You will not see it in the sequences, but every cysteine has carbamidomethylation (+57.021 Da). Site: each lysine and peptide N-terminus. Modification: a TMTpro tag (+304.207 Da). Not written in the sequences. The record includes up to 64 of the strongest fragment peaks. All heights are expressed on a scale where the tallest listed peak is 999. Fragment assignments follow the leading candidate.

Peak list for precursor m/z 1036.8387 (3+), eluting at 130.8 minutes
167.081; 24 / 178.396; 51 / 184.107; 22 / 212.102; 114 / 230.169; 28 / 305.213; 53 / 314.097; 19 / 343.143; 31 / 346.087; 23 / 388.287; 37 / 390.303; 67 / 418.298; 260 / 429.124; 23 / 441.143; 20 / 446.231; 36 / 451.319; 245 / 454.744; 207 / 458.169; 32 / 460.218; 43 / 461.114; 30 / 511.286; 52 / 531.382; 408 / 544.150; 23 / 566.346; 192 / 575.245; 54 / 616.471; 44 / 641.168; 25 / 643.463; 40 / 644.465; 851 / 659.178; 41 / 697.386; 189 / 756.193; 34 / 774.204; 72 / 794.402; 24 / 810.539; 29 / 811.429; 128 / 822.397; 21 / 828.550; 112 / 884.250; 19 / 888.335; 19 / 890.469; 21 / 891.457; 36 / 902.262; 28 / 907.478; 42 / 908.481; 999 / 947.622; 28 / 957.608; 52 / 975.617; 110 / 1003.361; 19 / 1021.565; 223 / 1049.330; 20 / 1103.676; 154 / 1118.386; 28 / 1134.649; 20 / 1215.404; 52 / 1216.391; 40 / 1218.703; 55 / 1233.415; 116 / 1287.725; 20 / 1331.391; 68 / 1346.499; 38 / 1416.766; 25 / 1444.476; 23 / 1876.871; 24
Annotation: y1 = 451.319 | y2 = 566.346 | y3 = 697.386 | y4 = 811.429 | y5 = 908.481 | y5^2 = 454.744 | y6 = 1021.565 | y6^2 = 511.286 | y7 = 1134.649 | b1 = 418.298 | b2 = 531.382 | b3 = 644.465 | b5 = 828.550 | b6 = 975.617 | b7 = 1103.676 | b8 = 1218.703 | y4-NH3 = 794.402 | y5-H2O = 890.469 | y5-NH3 = 891.457 | y5-NH3^2 = 446.231 | b5-H2O = 810.539 | b6-H2O = 957.608 | b9-H3PO4 = 1287.725 | b10-H3PO4 = 1416.766 | b14-H3PO4 = 1876.871 | a1 = 390.303 | a3 = 616.471 | a6 = 947.622 | int. PN-CO = 184.107 | int. PN = 212.102 | int. PNM = 343.143 | int. DDD = 346.087 | int. PNMD = 458.169 | int. PSFQ = 460.218 | int. DDDD = 461.114 | int. PSFQD = 575.245 | intact tag = 305.213
ID: ILLPSFQDS[Phospho]EDDDDILPNMDK - near certain
Modified residues: phosphorylation on S9; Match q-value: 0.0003; Protein match: Mis18-binding protein 1 (MIS18BP1, Q6P0N0); Location: 1000-1020; Observed mass: 3107.494 Da

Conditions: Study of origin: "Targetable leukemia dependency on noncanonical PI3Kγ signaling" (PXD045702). Organism of origin: Homo sapiens. The digesting enzyme was trypsin. Acquisition details: instrument Orbitrap Fusion Lumos, fragmentation HCD.